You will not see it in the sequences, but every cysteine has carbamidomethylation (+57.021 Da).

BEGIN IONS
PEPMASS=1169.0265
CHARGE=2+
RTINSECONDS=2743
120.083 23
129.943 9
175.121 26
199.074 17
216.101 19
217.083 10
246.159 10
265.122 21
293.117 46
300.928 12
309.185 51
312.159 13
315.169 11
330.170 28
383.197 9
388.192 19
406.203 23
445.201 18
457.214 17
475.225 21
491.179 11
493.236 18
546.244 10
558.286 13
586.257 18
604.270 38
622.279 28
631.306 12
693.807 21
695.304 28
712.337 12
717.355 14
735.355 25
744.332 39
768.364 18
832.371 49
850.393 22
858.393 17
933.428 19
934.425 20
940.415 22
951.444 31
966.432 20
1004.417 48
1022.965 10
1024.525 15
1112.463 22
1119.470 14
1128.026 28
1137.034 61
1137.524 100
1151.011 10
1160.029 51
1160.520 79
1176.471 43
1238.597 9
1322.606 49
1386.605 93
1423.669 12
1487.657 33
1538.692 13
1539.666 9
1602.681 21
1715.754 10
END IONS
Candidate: EYLSELDTPIGDGDHGM[+15.9949]NMAR
Confidence: 55%
Alternative assignments: EYLSELDTPIGDGDHGMNM[+15.9949]AR (45%)
The doubt is over which residue is modified.
Protein match: phosphoenolpyruvate--glycerone phosphotransferase (dhaL, A0A2R8A430); Organism: Carnobacterium divergens
Labelled peaks, taking the likeliest candidate:
y1 175.121
y2 246.159
y6 695.304
y7 832.371
y9 1004.417
y11 1176.471
y13 1386.605
y13²⁺ 693.807
y14 1487.657
y14²⁺ 744.332
y15 1602.681
y16²⁺ 858.393
y18²⁺ 966.432
y19²⁺ 1022.965
b2 293.117
b3 406.203
b4 493.236
b5 622.279
b7 850.393
b8 951.444
y6-CH4SO 631.306
y7-CH4SO 768.364
y9-CH4SO 940.415
y11-CH4SO 1112.463
y13-CH4SO 1322.606
y14-CH4SO²⁺ 712.337
y15-CH4SO 1538.692
y18-CH4SO²⁺ 934.425
b3-H2O 388.192
b4-H2O 475.225
b5-H2O 604.270
b6-H2O 717.355
b8-H2O 933.428
a2 265.122
parent-H2O²⁺ 1160.029
parent-NH3²⁺ 1160.520
int SE-H2O 199.074
int SE 217.083
int LSE-H2O 312.159
int LSE 330.170
int PIGD 383.197
int SELD 445.201

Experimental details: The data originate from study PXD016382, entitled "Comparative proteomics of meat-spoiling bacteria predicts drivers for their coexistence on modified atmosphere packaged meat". Sample details: material: bacterial cells; medium: meat simulation medium; time: exponential growth phase. The peptides come from proteins digested with trypsin. Spectra from Q Exactive HF-X, fragmentation method HCD.